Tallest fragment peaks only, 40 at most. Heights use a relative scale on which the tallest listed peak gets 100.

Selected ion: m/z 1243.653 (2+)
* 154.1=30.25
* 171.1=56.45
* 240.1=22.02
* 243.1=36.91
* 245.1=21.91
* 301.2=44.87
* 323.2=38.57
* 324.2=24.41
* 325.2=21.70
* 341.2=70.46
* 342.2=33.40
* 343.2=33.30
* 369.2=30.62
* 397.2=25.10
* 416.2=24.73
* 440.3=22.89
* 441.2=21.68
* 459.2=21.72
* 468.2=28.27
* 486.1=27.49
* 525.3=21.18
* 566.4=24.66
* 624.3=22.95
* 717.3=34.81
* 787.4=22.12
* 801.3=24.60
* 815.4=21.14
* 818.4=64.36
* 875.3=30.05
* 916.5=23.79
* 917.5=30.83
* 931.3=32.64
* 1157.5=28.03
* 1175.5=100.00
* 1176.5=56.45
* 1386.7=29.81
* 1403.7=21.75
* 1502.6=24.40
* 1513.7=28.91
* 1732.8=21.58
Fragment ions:
mz,ion
301.2,y3
416.2,y4
717.3,y7
818.4,y8
931.3,y9
1175.5,y11
243.1,b2
801.3,y8-NH3
1157.5,y11-H2O
1176.5,y11 M+1
Best hit: IELSGVGVTEVNLPFITATEDGPK
Confidence: 0.90
Other candidates: none found
Modifications: none; Explained intensity: 34%; Bonds covered: 7 of 23; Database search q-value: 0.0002; From protein: Chaperone protein DnaK (dnaK, Q10XJ2); Species: Trichodesmium erythraeum; Measured neutral mass: 2485.291 Da

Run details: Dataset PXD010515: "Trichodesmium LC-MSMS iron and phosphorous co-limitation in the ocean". Taxonomy: Trichodesmium erythraeum IMS101. Conditions of this sample: strain: IMS101. Proteins were subjected to digestion with trypsin. The instrument used was Orbitrap Fusion. The fragment scans are low resolution (about ±0.5 m/z).